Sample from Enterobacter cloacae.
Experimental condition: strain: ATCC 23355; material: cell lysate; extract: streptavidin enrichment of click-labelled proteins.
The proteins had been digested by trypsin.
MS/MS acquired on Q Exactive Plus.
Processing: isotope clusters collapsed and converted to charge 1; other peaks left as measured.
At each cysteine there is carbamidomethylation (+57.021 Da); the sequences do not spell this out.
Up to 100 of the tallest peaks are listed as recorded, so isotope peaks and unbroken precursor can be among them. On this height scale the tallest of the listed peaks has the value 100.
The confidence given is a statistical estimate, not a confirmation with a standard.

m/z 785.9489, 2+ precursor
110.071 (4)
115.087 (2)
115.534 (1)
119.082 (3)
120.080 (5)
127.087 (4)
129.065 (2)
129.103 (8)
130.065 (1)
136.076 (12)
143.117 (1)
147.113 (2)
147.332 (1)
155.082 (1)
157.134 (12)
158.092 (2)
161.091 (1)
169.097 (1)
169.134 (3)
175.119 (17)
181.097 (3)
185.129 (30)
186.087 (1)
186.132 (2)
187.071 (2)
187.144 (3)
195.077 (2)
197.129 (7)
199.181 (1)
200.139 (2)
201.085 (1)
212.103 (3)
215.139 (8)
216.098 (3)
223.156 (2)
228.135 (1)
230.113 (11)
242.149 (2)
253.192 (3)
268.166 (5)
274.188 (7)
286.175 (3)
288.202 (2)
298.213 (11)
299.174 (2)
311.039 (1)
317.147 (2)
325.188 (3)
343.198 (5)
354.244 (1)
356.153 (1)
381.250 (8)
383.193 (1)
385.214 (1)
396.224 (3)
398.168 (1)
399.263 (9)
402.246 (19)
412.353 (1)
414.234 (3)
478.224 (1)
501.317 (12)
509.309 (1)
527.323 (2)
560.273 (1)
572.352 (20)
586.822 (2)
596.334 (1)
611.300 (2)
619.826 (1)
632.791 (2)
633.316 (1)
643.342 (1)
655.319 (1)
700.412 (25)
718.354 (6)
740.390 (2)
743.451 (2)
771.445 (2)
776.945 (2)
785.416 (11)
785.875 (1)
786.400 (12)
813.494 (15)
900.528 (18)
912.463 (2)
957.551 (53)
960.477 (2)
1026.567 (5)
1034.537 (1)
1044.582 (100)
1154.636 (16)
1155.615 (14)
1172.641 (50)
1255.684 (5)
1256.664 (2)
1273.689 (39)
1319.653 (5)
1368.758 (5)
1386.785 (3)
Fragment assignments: 175.119 is y1 +R | 274.188 is y2 +V | 402.246 is y3 +Q | 501.317 is y4 +V | 572.352 is y5 +A | 700.412 is y6 +Q | 813.494 is y7 +L | 900.528 is y8 +S | 957.551 is y9 +G | 1044.582 is y10 +S | 1172.641 is y11 +Q | 586.822 is y11^2 | 1273.689 is y12 +T | 1386.785 is y13 +L | 185.129 is b2 +LA | 298.213 is b3 +L | 399.263 is b4 +T | 527.323 is b5 +Q | 158.092 is y1-NH3 | 1026.567 is y10-H2O | 1154.636 is y11-H2O | 1155.615 is y11-NH3 | 1255.684 is y12-H2O | 1256.664 is y12-NH3 | 1368.758 is y13-H2O | 381.250 is b4-H2O | 509.309 is b5-H2O | 740.390 is b8-H2O | 157.134 is a2 | 776.945 is prec-H2O^2 | 187.144 is int(LT-CO) | 197.129 is int(LT-H2O) | 200.139 is int(VQ-CO) | 212.103 is int(TQ-H2O) | 215.139 is int(LT) | 216.098 is int(QS) | 228.135 is int(VQ) | 230.113 is int(TQ) | 242.149 is int(LQ) | 268.166 is int(ALT-H2O) | 286.175 is int(ALT) | 299.174 is int(QAV) | 317.147 is int(TQS) | 325.188 is int(LTQ-H2O) | 343.198 is int(LTQ) | 414.234 is int(ALTQ) | 186.132 is b2 iso1
Proposed peptide: LALTQSGSLQAVQVR
Confidence in the match: 99%
Modified residues: none; Elemental formula: C67H119N21O22; Precursor error: -0.4 ppm; Bonds covered: 13 of 14; Precursor neutral mass: 1569.883 Da